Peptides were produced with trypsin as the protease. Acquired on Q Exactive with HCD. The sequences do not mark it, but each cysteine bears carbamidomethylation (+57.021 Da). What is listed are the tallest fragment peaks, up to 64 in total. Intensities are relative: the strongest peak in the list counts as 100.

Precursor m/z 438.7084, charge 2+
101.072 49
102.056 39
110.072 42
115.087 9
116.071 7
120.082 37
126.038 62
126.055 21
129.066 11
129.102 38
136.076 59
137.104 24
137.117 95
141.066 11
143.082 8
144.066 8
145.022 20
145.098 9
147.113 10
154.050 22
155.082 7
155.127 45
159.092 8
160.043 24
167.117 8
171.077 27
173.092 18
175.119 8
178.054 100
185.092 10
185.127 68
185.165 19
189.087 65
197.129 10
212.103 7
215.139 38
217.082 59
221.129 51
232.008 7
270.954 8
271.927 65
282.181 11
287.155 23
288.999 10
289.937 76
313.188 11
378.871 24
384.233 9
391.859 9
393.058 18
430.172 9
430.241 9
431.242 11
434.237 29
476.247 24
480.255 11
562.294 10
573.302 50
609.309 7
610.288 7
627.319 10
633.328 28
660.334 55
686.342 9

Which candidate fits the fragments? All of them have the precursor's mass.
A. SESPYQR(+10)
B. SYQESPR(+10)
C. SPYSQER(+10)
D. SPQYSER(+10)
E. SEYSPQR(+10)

A; SESPYQR(+10).

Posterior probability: 0.99
Ions assigned: 101.072 imm(Q), 102.056 imm(E), 136.076 imm(Y), 167.117 y_1-H2O, 185.127 y_1, 189.087 a_2, 217.082 b_2, 287.155 y_4++, 313.188 y_2, 476.247 y_3, 573.302 y_4, 660.334 y_5